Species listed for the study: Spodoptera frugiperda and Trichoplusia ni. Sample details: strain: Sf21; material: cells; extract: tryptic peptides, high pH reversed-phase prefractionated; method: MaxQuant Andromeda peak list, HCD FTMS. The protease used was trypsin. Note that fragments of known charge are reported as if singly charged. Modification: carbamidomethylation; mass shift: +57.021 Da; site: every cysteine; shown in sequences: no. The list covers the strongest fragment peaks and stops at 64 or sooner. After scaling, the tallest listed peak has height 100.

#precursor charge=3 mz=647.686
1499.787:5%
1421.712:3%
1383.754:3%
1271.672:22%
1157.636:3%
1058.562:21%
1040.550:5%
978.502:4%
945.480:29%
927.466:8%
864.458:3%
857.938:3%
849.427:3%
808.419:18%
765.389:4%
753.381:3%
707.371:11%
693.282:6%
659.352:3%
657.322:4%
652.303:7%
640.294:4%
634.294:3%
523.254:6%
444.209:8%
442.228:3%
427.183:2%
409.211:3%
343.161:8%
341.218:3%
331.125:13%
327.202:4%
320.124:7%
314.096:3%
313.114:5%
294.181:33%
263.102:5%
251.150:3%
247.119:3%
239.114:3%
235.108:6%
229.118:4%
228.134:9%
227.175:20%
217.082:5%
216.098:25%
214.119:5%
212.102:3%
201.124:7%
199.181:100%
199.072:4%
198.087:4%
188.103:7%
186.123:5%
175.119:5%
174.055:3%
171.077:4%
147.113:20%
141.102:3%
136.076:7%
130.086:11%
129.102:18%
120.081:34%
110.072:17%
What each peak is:
147.113,y1
294.181,y2
409.211,y3
523.254,y4
707.371,y6
808.419,y7
945.480,y8
1058.562,y9
1157.636,y10
1271.672,y11
1499.787,y13
857.938,y15²⁺
227.175,b2
341.218,b3
129.102,y1-H2O
130.086,y1-NH3
927.466,y8-H2O
1040.550,y9-H2O
849.427,y15-NH3²⁺
199.181,a2
186.123,internal NV-CO
188.103,internal NT-CO
198.087,internal NT-H2O
199.072,internal TD-H2O
201.124,internal DI-CO
214.119,internal NV
216.098,internal NT
217.082,internal TD
228.134,internal IN
229.118,internal DI
235.108,internal DF-CO
239.114,internal HT
251.150,internal LH
263.102,internal DF
313.114,internal NTD-H2O
327.202,internal INV
331.125,internal NTD
343.161,internal DIN
442.228,internal DINV
444.209,internal INTD
110.072,H immonium
120.081,F immonium
Assignment: LINTDINVLHTALNDFK
Posterior probability: 99%
Bonds covered: 13 of 16 | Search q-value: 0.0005 | Neutral mass: 1940.036 Da